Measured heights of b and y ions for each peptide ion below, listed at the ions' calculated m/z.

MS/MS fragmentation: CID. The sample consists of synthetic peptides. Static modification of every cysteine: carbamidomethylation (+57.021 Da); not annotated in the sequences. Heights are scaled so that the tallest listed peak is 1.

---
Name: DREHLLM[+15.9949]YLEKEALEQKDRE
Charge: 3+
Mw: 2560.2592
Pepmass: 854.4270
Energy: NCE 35
peak_mz: [272.135, 304.162, 326.164, 338.175, 382.706, 401.178, 419.188, 456.224, 459.238, 494.757, 537.755, 538.237, 547.283, 559.278, 594.298, 623.325, 651.321, 658.819, 675.342, 687.847, 722.866, 744.389, 764.405, 787.388, 804.385, 822.906, 825.920, 879.448, 899.438, 911.440, 917.469, 943.969, 955.980, 988.506, 1007.999, 1012.522, 1072.046, 1074.504, 1081.052, 1117.548, 1129.560, 1145.573, 1187.588, 1223.623, 1245.643, 1316.630, 1374.686, 1444.725, 1487.770, 1573.768, 1644.805, 1650.833, 1757.889, 1797.869, 1910.953]
intensity: [0.03, 0.38, 0.04, 0.01, 0.09, 0.08, 0.23, 0.28, 0.06, 0.19, 0.29, 0.25, 0.25, 0.13, 0.09, 0.60, 0.35, 0.42, 0.66, 0.12, 0.25, 0.11, 0.49, 0.48, 1.00, 0.76, 0.49, 0.23, 0.14, 0.44, 0.72, 0.48, 0.08, 0.98, 0.15, 0.08, 0.54, 0.19, 0.18, 0.94, 0.73, 0.14, 0.23, 0.03, 0.30, 0.35, 0.20, 0.06, 0.05, 0.02, 0.01, 0.02, 0.01, 0.01, 0.01]
assignment: ["b2", "y2", "b5 2+", "y5 2+", "b6 2+", "b3", "y3", "b7 2+", "y7 2+", "y8 2+", "b8 2+", "b4", "y4", "y9 2+", "b9 2+", "y10 2+", "b5", "b10 2+", "y5", "y11 2+", "b11 2+", "y12 2+", "b6", "b12 2+", "y6", "b13 2+", "y13 2+", "b14 2+", "y14 2+", "b7", "y7", "b15 2+", "y15 2+", "y8", "b16 2+", "y16 2+", "b17 2+", "b8", "y17 2+", "y9", "b18 2+", "y18 2+", "b9", "y19 2+", "y10", "b10", "y11", "b11", "y12", "b12", "b13", "y13", "b14", "y14", "y15"]

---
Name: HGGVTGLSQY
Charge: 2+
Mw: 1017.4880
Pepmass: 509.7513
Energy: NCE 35
peak_mz: [182.081, 195.088, 252.109, 310.140, 311.669, 351.178, 355.185, 397.172, 419.214, 452.225, 509.247, 510.256, 567.277, 622.331, 668.325, 709.363, 767.393, 824.415, 837.421, 881.436]
intensity: [0.24, 0.01, 0.01, 0.15, 0.20, 0.14, 0.18, 0.54, 0.13, 0.08, 0.01, 0.01, 0.06, 1.00, 0.11, 0.29, 0.01, 0.01, 0.69, 0.01]
assignment: ["y1", "b2", "b3", "y2", "b7 2+", "b4", "b8 2+", "y3", "b9 2+", "b5", "b6", "y4", "y5", "b7", "y6", "b8", "y7", "y8", "b9", "y9"]

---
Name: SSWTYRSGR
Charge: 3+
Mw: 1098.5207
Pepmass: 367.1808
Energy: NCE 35
peak_mz: [160.090, 175.071, 175.119, 232.140, 238.140, 319.672, 361.151, 370.196, 391.185, 434.701, 463.212, 463.236, 475.274, 506.752, 625.262, 638.337, 739.385]
intensity: [0.01, 0.10, 0.10, 0.01, 0.01, 0.03, 0.36, 0.01, 0.01, 0.01, 1.00, 1.00, 0.01, 0.09, 0.01, 0.01, 0.01]
assignment: ["y3 2+", "b2", "y1", "y2", "y4 2+", "y5 2+", "b3", "y6 2+", "b6 2+", "b7 2+", "b8 2+", "y7 2+", "y4", "y8 2+", "b5", "y5", "y6"]

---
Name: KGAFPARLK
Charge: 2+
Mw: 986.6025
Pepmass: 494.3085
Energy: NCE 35
peak_mz: [147.113, 186.124, 244.171, 251.145, 257.161, 260.197, 292.698, 364.714, 366.232, 401.750, 404.229, 416.298, 430.261, 487.335, 501.282, 572.319, 584.388, 728.420, 731.456, 802.493, 841.504, 859.515]
intensity: [0.02, 0.02, 0.03, 0.01, 0.02, 0.03, 0.02, 0.03, 0.03, 0.03, 0.17, 0.16, 1.00, 0.06, 0.01, 0.02, 0.34, 0.09, 0.13, 0.06, 0.05, 0.73]
assignment: ["y1", "b2", "y4 2+", "b5 2+", "b3", "y2", "y5 2+", "b7 2+", "y6 2+", "y7 2+", "b4", "y3", "y8 2+", "y4", "b5", "b6", "y5", "b7", "y6", "y7", "b8", "y8"]

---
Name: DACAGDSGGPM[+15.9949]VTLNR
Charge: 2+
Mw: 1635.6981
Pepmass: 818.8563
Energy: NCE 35
peak_mz: [289.162, 347.102, 402.246, 418.139, 475.161, 480.750, 503.294, 524.266, 581.780, 590.188, 602.362, 645.809, 677.220, 725.824, 734.241, 749.397, 761.343, 791.262, 846.450, 888.315, 903.472, 960.493, 1035.351, 1047.525, 1134.419, 1162.552, 1219.574, 1235.467, 1290.611, 1348.551, 1450.641, 1462.594]
intensity: [0.13, 0.12, 0.22, 0.10, 0.09, 0.01, 1.00, 0.01, 0.01, 0.17, 0.10, 0.12, 0.23, 0.65, 0.16, 0.01, 0.05, 0.22, 0.40, 0.01, 0.41, 0.56, 0.07, 0.48, 0.61, 0.15, 0.41, 0.18, 0.19, 0.15, 0.01, 0.09]
assignment: ["y2", "b3", "y3", "b4", "b5", "y9 2+", "y4", "y10 2+", "y11 2+", "b6", "y5", "y13 2+", "b7", "y14 2+", "b8", "y6", "y15 2+", "b9", "y7", "b10", "y8", "y9", "b11", "y10", "b12", "y11", "y12", "b13", "y13", "b14", "y14", "b15"]

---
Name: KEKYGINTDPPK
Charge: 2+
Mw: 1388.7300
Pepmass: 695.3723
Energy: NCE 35
peak_mz: [244.166, 258.145, 336.172, 341.218, 360.208, 386.240, 392.714, 417.229, 421.224, 456.245, 525.267, 549.303, 557.293, 566.803, 573.793, 606.325, 622.320, 631.325, 671.336, 719.409, 784.420, 833.452, 841.441, 934.499, 1004.505, 1049.526, 1132.600, 1146.579, 1243.632, 1261.642]
intensity: [0.06, 0.01, 0.01, 0.60, 0.01, 0.01, 0.01, 0.01, 0.01, 0.01, 0.01, 0.01, 0.01, 0.01, 0.01, 0.01, 0.02, 0.05, 0.02, 0.02, 0.01, 0.01, 0.04, 0.01, 0.05, 1.00, 0.03, 0.01, 0.01, 0.02]
assignment: ["y2", "b2", "y6 2+", "y3", "b6 2+", "b3", "y7 2+", "b7 2+", "y8 2+", "y4", "b9 2+", "b4", "y5", "y10 2+", "b10 2+", "b5", "b11 2+", "y11 2+", "y6", "b6", "y7", "b7", "y8", "b8", "y9", "b9", "y10", "b10", "b11", "y11"]

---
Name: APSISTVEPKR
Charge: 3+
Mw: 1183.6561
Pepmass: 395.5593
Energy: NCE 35
peak_mz: [152.111, 169.097, 175.119, 200.637, 256.129, 265.158, 303.214, 314.692, 365.216, 369.213, 400.267, 408.732, 456.245, 465.274, 505.779, 508.790, 529.309, 557.293, 557.317, 628.378, 656.361, 729.425, 785.404, 816.457, 929.541, 1016.573]
intensity: [0.01, 0.28, 0.03, 0.10, 0.04, 0.01, 0.02, 0.03, 0.04, 0.06, 0.04, 0.33, 0.01, 0.14, 0.01, 1.00, 0.04, 0.20, 0.20, 0.01, 0.05, 0.01, 0.01, 0.02, 0.01, 0.01]
assignment: ["y2 2+", "b2", "y1", "y3 2+", "b3", "y4 2+", "y2", "y5 2+", "y6 2+", "b4", "y3", "y7 2+", "b5", "y8 2+", "b10 2+", "y9 2+", "y4", "b6", "y10 2+", "y5", "b7", "y6", "b8", "y7", "y8", "y9"]

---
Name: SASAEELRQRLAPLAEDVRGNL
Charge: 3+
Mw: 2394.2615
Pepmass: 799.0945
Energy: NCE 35
peak_mz: [230.137, 246.108, 246.145, 303.166, 317.146, 337.185, 422.712, 437.225, 446.188, 459.267, 542.293, 558.336, 564.791, 575.231, 621.333, 634.354, 656.852, 673.363, 688.315, 705.378, 712.404, 761.920, 776.434, 802.405, 844.416, 854.484, 861.960, 873.442, 911.026, 919.474, 969.008, 972.474, 975.548, 986.527, 1075.569, 1075.587, 1083.579, 1128.576, 1154.616, 1154.622, 1241.660, 1267.700, 1312.697, 1409.750, 1522.834]
intensity: [0.01, 0.01, 0.01, 0.01, 0.01, 0.01, 0.01, 0.01, 0.01, 0.01, 0.02, 0.32, 0.04, 0.01, 0.01, 0.01, 0.03, 0.02, 0.01, 0.01, 0.01, 0.33, 0.03, 0.01, 0.02, 0.01, 0.06, 0.03, 0.05, 1.00, 0.02, 0.01, 0.01, 0.01, 0.01, 0.01, 0.07, 0.01, 0.02, 0.02, 0.01, 0.02, 0.01, 0.01, 0.01]
assignment: ["y4 2+", "b3", "y2", "y3", "b4", "y6 2+", "b8 2+", "y8 2+", "b5", "y4", "y10 2+", "y5", "b10 2+", "b6", "b11 2+", "y12 2+", "b12 2+", "y6", "b7", "b13 2+", "y13 2+", "b14 2+", "y14 2+", "y7", "b8", "y15 2+", "b16 2+", "y8", "y16 2+", "b17 2+", "b18 2+", "b9", "y17 2+", "y9", "b20 2+", "y19 2+", "y10", "b10", "y11", "y21 2+", "b11", "y12", "b12", "b13", "b14"]

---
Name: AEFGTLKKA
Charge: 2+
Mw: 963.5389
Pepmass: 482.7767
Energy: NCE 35
peak_mz: [201.087, 218.150, 280.692, 309.203, 346.245, 348.155, 374.205, 382.737, 405.177, 438.253, 447.258, 459.329, 506.225, 560.377, 617.398, 619.309, 747.404, 764.466, 875.499, 893.509]
intensity: [0.21, 0.08, 0.01, 0.01, 0.04, 0.03, 0.16, 1.00, 0.02, 0.16, 0.38, 0.05, 0.02, 0.05, 0.23, 0.05, 0.05, 0.36, 0.01, 0.01]
assignment: ["b2", "y2", "y5 2+", "y6 2+", "y3", "b3", "b7 2+", "y7 2+", "b4", "b8 2+", "y8 2+", "y4", "b5", "y5", "y6", "b6", "b7", "y7", "b8", "y8"]

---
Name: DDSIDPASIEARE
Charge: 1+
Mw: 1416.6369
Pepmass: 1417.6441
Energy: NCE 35
peak_mz: [504.241, 546.204, 617.325, 643.257, 704.357, 714.294, 775.394, 801.326, 872.447, 914.410, 987.474, 1043.453, 1100.558, 1114.490, 1187.590, 1270.591, 1302.617]
intensity: [0.01, 0.01, 0.01, 0.01, 0.01, 0.01, 0.01, 0.01, 1.00, 0.01, 0.01, 0.01, 0.01, 0.01, 0.29, 0.02, 0.17]
assignment: ["y4", "b5", "y5", "b6", "y6", "b7", "y7", "b8", "y8", "b9", "y9", "b10", "y10", "b11", "y11", "b12", "y12"]